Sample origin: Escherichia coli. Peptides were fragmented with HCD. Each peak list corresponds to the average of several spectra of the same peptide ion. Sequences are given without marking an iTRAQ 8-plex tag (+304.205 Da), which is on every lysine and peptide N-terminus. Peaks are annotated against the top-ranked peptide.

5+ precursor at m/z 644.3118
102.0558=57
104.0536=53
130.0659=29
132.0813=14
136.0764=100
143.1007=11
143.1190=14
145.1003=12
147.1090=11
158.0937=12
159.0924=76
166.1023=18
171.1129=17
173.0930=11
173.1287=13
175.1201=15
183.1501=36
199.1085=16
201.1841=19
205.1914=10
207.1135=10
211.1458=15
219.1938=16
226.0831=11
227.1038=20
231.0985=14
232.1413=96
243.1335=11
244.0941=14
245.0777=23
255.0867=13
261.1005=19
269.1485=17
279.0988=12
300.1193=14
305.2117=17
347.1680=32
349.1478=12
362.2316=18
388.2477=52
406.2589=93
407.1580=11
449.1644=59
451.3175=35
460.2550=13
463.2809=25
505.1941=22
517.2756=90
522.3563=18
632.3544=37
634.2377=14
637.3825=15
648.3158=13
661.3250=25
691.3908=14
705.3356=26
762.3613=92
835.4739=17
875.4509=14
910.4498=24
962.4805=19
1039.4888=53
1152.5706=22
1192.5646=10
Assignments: 175.1201 = y1, 232.1413 = y2, 347.1680 = y3, 460.2550 = y4, 517.2756 = y5, 648.3158 = y6, 705.3356 = y7, 762.3613 = y8, 875.4509 = y9, 962.4805 = y10, 1192.5646 = y12, 406.2589 = b1, 632.3544 = b3, 910.4498 = b5, 1039.4888 = b6, 1152.5706 = b7, 158.0937 = y1-NH3, 143.1190 = int. IG-CO, 145.1003 = int. AT-CO, 171.1129 = int. IG, 173.0930 = int. AT, 183.1501 = int. PI-CO, 199.1085 = int. PE-CO, 211.1458 = int. PI, 227.1038 = int. PE, 231.0985 = int. TE, 243.1335 = int. EL, 245.0777 = int. DE, 279.0988 = int. YD, 407.1580 = int. FSGD, 505.1941 = int. PEYD, 634.2377 = int. PEYDE, 102.0558 = Imm-E, 104.0536 = Imm-M, 136.0764 = Imm-Y, 159.0924 = Imm-W, 305.2117 = intact tag
Best match: TPEYDELFSGDPIWATESIGGMGLDGR [0.99]
Mods: only the fixed ones | Molecular formula: C135[13C]7H213N34[15N]O48S | Calculated monoisotopic mass: 3216.5228 Da | Explained intensity: 70% | Protein match: Formate acetyltransferase 1 (pflB, P09373) | Position in protein: 321-347 | Taxon: Escherichia coli